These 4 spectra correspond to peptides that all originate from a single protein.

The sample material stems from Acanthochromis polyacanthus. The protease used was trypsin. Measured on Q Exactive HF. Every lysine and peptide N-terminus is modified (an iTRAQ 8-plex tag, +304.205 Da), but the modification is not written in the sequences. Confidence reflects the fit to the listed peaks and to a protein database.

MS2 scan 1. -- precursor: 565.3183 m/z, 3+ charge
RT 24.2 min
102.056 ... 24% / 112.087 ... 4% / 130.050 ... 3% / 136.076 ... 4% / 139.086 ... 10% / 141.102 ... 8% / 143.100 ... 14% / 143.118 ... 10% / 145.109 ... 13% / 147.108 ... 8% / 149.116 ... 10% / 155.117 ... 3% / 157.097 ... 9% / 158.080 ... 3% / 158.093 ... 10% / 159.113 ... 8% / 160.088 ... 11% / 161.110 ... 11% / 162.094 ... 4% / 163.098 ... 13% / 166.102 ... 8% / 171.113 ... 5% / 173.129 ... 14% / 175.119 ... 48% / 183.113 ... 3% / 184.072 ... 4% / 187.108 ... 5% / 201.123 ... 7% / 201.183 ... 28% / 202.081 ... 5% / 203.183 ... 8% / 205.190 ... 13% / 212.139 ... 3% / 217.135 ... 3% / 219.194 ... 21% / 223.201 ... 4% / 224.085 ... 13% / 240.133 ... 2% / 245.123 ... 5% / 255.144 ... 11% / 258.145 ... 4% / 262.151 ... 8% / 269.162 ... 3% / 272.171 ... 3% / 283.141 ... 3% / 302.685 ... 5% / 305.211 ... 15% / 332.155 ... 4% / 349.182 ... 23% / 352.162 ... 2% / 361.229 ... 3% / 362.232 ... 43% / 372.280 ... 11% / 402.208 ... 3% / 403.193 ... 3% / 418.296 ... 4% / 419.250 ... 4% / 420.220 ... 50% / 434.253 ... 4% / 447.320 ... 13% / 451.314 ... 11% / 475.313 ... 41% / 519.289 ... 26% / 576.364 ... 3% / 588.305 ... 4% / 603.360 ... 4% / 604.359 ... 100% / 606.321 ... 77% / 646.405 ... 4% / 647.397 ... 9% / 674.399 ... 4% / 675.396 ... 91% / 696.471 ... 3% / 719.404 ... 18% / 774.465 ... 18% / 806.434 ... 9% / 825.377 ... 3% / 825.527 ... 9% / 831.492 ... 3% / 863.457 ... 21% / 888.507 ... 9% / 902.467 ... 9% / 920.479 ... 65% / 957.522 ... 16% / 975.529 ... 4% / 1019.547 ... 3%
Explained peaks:
- y1 +R, 175.119
- y2 +S, 262.151
- y3 +S, 349.182
- y4 +A, 420.220
- y5 +V, 519.289
- y6 +S, 606.321
- y7 +L, 719.404
- y8 +S, 806.434
- y9 +G, 863.457
- y10 +G, 920.479
- y11 +V, 1019.547
- b1 +G, 362.232
- b2 +I, 475.313
- b3 +E, 604.359
- b4 +A, 675.396
- b5 +V, 774.465
- b6 +G, 831.492
- b7 +G, 888.507
- y1-NH3, 158.093
- y2-NH3, 245.123
- y3-NH3, 332.155
- y4-H2O, 402.208
- y4-NH3, 403.193
- y6-H2O, 588.305
- y10-H2O, 902.467
- b8-H2O, 957.522
- a2, 447.320
- a3, 576.364
- a4, 647.397
- internal AV-CO, 143.118
- internal VG, 157.097
- internal SV-CO, 159.113
- internal AV, 171.113
- internal SL-CO, 173.129
- internal SL-H2O, 183.113
- internal GGS-H2O, 184.072
- internal SV, 187.108
- internal SL, 201.123
- internal GGS, 202.081
- internal GSL-H2O, 240.133
- internal GSL, 258.145
- immonium E, 102.056
- immonium R-NH3, 112.087
- tag ion, 305.211
Sequence: GIEAVGGSLSVASSR
Conf.: high
Next best: -

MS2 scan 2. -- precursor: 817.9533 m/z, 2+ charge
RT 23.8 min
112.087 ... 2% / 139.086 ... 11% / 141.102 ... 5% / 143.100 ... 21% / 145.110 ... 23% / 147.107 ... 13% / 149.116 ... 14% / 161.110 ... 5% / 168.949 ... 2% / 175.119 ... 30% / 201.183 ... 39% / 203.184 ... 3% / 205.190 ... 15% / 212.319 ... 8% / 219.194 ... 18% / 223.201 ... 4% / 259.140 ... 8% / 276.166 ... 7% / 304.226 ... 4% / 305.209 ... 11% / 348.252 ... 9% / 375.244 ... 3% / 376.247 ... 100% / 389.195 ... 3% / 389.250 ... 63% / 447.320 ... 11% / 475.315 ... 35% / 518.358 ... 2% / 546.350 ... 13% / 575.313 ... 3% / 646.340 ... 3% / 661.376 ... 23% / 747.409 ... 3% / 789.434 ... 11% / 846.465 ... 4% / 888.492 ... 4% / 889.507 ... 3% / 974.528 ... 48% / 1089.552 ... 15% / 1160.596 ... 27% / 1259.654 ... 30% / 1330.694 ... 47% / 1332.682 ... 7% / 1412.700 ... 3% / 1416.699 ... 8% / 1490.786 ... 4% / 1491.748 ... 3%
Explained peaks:
- y1 +R, 175.119
- y2 +T, 276.166
- y3 +L, 389.250
- y5 +AD, 575.313
- y6 +A, 646.340
- y7 +T, 747.409
- y8 +V, 846.465
- y10 +GA, 974.528
- y11 +D, 1089.552
- y12 +A, 1160.596
- y13 +V, 1259.654
- b1 +A, 376.247
- b2 +V, 475.315
- b3 +A, 546.350
- b4 +D, 661.376
- b6 +GA, 789.434
- b7 +V, 888.492
- y2-NH3, 259.140
- a1, 348.252
- a2, 447.320
- a3, 518.358
- immonium R-NH3, 112.087
- tag ion, 305.209
Sequence: AVADGAVTAADLTR
Conf.: high
Next best: -

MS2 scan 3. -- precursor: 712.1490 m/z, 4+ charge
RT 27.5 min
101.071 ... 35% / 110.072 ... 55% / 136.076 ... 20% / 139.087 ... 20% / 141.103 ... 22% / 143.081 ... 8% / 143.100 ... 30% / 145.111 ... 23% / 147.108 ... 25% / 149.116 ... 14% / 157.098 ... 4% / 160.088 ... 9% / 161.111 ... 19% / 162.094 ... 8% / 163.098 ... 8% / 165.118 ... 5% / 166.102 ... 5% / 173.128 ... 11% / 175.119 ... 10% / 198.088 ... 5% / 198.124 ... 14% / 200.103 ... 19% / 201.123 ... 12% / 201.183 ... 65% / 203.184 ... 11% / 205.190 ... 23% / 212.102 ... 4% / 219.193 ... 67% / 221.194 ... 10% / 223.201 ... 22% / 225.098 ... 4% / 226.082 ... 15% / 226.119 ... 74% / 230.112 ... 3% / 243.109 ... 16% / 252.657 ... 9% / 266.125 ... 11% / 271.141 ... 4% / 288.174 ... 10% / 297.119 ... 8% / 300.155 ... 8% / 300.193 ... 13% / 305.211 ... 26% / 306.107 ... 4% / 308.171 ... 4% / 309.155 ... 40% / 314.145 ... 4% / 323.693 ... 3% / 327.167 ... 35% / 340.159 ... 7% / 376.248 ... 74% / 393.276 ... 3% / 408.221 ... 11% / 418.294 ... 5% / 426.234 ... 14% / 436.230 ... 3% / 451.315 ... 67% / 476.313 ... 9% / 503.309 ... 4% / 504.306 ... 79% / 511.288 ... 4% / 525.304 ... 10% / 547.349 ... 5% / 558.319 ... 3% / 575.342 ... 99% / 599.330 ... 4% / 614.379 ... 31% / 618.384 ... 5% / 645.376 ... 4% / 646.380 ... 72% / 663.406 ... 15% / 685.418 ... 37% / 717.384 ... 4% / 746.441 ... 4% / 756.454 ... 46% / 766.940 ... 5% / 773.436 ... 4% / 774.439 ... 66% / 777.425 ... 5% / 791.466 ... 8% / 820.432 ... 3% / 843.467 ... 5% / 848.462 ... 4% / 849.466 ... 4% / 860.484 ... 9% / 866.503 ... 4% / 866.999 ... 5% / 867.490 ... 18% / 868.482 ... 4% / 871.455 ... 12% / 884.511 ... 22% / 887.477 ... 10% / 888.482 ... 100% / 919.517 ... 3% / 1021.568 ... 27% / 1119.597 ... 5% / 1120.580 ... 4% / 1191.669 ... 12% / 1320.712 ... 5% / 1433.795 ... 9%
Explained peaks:
- y1 +K, 451.315
- y2 +Y, 614.379
- y3 +A, 685.418
- y4 +A, 756.454
- y5 +Q, 884.511
- y6 +H, 1021.568
- y6(2+), 511.288
- y8 +GL, 1191.669
- y9 +E, 1320.712
- y10 +I, 1433.795
- y11(2+) +V, 766.940
- y13(2+) +TV, 866.999
- b1 +A, 376.248
- b2 +Q, 504.306
- b3 +A, 575.342
- b4 +A, 646.380
- b5 +Q, 774.439
- b6 +N, 888.482
- y5-NH3, 867.490
- b3-NH3, 558.319
- b6-NH3, 871.455
- a2, 476.313
- a3, 547.349
- a4, 618.384
- a5, 746.441
- a6, 860.484
- internal AA, 143.081
- internal TV-CO, 173.128
- internal PQ-CO, 198.124
- internal QA, 200.103
- internal TV, 201.123
- internal NP, 212.102
- internal PQ, 226.119
- internal QT, 230.112
- internal QN, 243.109
- internal HQ, 266.125
- internal QAA, 271.141
- internal IEG, 300.155
- internal TVV, 300.193
- internal GLH, 308.171
- internal PQT-H2O, 309.155
- internal AQN, 314.145
- internal PQT, 327.167
- internal QNP, 340.159
- internal PQTV, 426.234
- internal GLHQ, 436.230
- internal PQTVV, 525.304
- immonium Q, 101.071
- immonium H, 110.072
- immonium Y, 136.076
- tag ion, 305.211
Sequence: AQAAQNPQTVVIEGLHQAAYK
Conf.: high
Next best: -

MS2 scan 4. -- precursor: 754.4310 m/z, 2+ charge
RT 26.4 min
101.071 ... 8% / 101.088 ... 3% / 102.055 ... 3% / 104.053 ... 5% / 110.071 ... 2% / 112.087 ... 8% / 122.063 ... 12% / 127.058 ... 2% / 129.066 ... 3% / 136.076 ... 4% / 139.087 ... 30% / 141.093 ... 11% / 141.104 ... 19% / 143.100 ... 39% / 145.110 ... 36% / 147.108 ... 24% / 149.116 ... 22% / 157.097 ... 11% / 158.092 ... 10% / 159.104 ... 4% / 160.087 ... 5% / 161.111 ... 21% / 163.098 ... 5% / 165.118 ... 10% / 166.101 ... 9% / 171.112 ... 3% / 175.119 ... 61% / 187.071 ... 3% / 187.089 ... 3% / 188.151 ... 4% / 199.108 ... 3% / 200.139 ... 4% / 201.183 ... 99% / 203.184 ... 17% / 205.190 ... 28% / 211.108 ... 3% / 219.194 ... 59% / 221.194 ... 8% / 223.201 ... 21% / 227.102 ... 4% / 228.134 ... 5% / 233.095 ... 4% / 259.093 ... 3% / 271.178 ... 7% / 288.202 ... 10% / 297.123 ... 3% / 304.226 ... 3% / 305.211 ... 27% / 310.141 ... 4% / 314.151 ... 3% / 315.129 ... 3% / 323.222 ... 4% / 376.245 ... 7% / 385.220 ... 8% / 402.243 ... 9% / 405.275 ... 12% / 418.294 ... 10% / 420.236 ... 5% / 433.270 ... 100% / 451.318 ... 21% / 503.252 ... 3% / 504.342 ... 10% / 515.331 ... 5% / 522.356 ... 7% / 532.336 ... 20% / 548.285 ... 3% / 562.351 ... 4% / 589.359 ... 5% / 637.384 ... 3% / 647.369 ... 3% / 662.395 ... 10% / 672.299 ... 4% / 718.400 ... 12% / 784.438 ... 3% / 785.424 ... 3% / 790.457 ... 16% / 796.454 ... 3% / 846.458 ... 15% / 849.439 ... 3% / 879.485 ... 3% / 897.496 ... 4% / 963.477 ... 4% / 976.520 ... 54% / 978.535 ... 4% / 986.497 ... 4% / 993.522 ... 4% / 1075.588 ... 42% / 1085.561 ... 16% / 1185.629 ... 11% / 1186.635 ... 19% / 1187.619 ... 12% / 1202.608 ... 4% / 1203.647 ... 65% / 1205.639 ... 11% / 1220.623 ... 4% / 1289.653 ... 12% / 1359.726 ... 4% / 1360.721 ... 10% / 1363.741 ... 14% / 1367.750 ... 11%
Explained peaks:
- y1 +R, 175.119
- y2 +I, 288.202
- y3 +N, 402.243
- y4 +L, 515.331
- y5 +F, 662.395
- y6 +Q, 790.457
- y8 +GE, 976.520
- y9 +V, 1075.588
- b1 +Q, 433.270
- b2 +V, 532.336
- b3 +G, 589.359
- b4 +E, 718.400
- b5 +Q, 846.458
- b6 +F, 993.522
- y1-NH3, 158.092
- y2-NH3, 271.178
- y3-NH3, 385.220
- a1, 405.275
- a2, 504.342
- internal GEQ, 315.129
- immonium Q, 101.071
- immonium E, 102.055
- immonium R-NH3, 112.087
- tag ion, 305.211
Sequence: QVGEQFLNIR
Conf.: high
Next best: -

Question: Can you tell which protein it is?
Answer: Ubiquinol-cytochrome c reductase core protein 2b (A0A3Q1GZ43).

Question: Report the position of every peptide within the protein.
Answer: GIEAVGGSLSVASSR (97-111), AQAAQNPQTVVIEGLHQAAYK (158-178), QVGEQFLNIR (227-236), AVADGAVTAADLTR (355-368).

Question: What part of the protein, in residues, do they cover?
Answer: They cover 60 of 447 residues (13%).